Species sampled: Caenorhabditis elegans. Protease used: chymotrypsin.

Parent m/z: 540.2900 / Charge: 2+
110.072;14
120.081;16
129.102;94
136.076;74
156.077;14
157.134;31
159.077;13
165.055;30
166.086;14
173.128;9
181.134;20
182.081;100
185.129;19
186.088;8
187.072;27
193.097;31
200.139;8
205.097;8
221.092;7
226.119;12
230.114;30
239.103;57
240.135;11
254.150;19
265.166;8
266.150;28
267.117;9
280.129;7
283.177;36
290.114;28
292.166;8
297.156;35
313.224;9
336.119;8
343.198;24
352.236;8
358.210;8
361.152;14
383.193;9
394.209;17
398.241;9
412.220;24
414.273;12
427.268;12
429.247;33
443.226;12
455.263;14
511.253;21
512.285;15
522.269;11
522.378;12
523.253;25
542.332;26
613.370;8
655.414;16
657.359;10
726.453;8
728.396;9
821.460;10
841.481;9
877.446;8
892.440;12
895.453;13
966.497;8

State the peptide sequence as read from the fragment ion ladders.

The 2+ precursor ion, m/z 540.2900, has neutral mass 1078.565 Da.

y ions in order from the C-terminus, measured from water plus a proton (19.018):
y1 182.081: +163.063 = Y
y2 239.103: +57.022 = G
y ion 895.453: +656.350 = a gap of unknown composition
y ion 966.497: +71.044 = A
Final y -> MH+: 113.08 = L/I

The b series goes from the N-terminus, and its starting value is a proton (1.007):
b2 185.129: +184.122 = possibly A + L/I (order not shown)
b3 313.224: +128.095 = K
b4 414.273: +101.049 = T
b5 542.332: +128.059 = Q
b6 655.414: +113.082 = L/I
b7 726.453: +71.039 = A
b8 841.481: +115.028 = D
Mass difference, last b ion to MH+ minus H2O: 220.08 = possibly G + Y (order not shown)

The matching sequence is LAKTQLADGY, which has a calculated mass of 1078.566 Da. Telling L from I takes more than these masses.

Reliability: 0.99
Fragment assignments: 182.081: y1, 136.076: imm Y, 239.103: y2, 429.247: int. AKTQ, 157.134: a2, 542.332: b5, 343.198: int. TQL, 185.129: b2, 655.414: b6, 895.453: y8, 414.273: b4, 841.481: b8, 313.224: b3, 336.119: y3-H2O, 726.453: b7, 966.497: y9, 877.446: y8-H2O, 358.210: int. KTQ, 221.092: y2-H2O